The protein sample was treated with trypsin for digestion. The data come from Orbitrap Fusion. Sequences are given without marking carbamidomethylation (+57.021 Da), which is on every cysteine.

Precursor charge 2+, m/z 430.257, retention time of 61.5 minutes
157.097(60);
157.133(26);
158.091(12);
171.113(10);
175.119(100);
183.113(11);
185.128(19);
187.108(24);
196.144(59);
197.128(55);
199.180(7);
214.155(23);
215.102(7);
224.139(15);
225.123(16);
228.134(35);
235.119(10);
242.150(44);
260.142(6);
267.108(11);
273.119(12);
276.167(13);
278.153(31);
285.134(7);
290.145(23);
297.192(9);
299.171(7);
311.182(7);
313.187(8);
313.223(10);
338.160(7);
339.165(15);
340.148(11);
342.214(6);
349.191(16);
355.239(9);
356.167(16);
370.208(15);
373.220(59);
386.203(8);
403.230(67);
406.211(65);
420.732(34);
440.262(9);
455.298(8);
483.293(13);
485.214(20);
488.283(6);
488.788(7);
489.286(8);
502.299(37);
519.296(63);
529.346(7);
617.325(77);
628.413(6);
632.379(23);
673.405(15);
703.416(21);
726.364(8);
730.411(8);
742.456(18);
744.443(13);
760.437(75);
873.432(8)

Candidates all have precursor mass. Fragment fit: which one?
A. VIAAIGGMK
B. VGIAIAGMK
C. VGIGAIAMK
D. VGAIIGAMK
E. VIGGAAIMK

Answer: D

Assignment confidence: near certain
Peak annotations:
* 157.097 = b2
* 228.134 = b3
* 242.150 = int. GAI
* 260.142 = y2-H2O
* 278.153 = y2
* 349.191 = y3
* 406.211 = y4
* 519.296 = y5
* 632.379 = y6
* 703.416 = y7
* 760.437 = y8